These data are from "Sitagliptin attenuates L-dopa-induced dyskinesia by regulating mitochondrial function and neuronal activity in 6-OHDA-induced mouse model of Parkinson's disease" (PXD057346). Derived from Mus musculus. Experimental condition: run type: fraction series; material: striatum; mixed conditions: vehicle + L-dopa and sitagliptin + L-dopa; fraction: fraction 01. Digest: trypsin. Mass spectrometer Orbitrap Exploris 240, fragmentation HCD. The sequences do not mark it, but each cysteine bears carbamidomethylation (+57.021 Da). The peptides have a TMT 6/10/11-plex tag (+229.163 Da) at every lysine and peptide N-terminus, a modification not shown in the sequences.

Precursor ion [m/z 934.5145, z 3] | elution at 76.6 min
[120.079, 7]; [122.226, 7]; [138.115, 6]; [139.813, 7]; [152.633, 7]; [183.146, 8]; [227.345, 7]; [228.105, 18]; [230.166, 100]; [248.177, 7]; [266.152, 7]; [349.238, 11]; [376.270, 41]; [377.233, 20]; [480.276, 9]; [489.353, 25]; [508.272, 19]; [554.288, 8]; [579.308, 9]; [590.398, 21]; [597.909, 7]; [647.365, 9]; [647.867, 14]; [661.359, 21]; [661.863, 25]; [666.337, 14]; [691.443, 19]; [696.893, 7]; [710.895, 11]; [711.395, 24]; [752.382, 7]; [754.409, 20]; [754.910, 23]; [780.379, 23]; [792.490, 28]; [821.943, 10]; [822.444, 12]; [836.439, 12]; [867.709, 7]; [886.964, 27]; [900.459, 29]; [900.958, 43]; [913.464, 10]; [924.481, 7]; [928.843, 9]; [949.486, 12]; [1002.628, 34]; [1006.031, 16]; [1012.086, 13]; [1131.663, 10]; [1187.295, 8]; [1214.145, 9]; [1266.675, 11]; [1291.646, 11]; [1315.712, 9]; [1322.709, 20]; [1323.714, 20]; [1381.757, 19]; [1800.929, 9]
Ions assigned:
m/z 376.270: y1
m/z 489.353: y2
m/z 590.398: y3
m/z 691.443: y4
m/z 792.490: y5
m/z 1002.628: y7
m/z 1131.663: y8
m/z 647.867: y9++
m/z 1381.757: y10
m/z 377.233: b1
m/z 508.272: b2
m/z 579.308: b3
m/z 666.337: b4
m/z 780.379: b5
m/z 661.359: b8++
m/z 710.895: b9++
m/z 754.409: b10++
m/z 900.459: b12++
m/z 349.238: a1
m/z 480.276: a2
m/z 752.382: a5
m/z 928.843: precursor-NH3+++
m/z 120.079: imm(F)
m/z 230.166: cleaved tag
m/z 661.863: b8++ iso1
m/z 754.910: b10++ iso1
m/z 900.958: b12++ iso1
Candidates: {"FMASNPSKVSYEPITTTLK": "90%"}
PTMs: only the fixed ones; Matched intensity: 64%; Observed mass: 2800.522 Da; Residues the ladder does not order: P6-K8, P13-I14